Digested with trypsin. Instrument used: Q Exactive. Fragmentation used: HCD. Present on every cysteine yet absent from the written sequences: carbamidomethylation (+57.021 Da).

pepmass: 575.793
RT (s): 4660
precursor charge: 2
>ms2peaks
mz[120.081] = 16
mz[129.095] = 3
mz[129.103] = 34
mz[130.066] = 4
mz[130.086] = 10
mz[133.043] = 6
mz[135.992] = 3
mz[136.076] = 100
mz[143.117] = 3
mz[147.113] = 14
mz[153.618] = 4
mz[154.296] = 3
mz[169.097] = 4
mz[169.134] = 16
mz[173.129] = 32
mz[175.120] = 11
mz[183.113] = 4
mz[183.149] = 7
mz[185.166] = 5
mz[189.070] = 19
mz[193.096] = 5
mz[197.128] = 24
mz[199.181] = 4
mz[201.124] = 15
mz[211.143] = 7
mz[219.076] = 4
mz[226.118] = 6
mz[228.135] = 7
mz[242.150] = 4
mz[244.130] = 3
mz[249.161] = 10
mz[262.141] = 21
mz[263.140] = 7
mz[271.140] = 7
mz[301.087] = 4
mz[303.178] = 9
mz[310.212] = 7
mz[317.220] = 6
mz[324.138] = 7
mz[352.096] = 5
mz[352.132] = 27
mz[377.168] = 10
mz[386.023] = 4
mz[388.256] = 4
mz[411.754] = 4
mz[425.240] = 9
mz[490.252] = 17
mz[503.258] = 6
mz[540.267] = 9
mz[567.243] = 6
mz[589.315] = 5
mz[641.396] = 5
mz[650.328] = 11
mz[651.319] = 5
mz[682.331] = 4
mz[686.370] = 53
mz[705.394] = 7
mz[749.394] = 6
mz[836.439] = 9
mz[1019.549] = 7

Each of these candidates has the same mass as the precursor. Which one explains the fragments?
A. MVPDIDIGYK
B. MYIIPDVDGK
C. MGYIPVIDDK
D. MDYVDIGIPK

Best fit: C
Matched b and y ion counts: 2 for A, 2 for B, 9 for C and 2 for D.

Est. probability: 99%
What each peak is: 136.08 = Imm-Y; 686.37 = y6; 129.10 = y1-H2O; 352.13 = b3; 197.13 = int. PV; 262.14 = y2; 189.07 = b2; 490.25 = y4; 169.13 = int. PV-CO; 147.11 = y1; 377.17 = y3; 130.09 = y1-NH3; 540.27 = int. PVIDD; 425.24 = int. PVID; 183.15 = int. IP-CO; 324.14 = a3; 310.21 = int. IPV; 211.14 = int. IP; 1019.55 = y9; 589.32 = y5; 244.13 = y2-H2O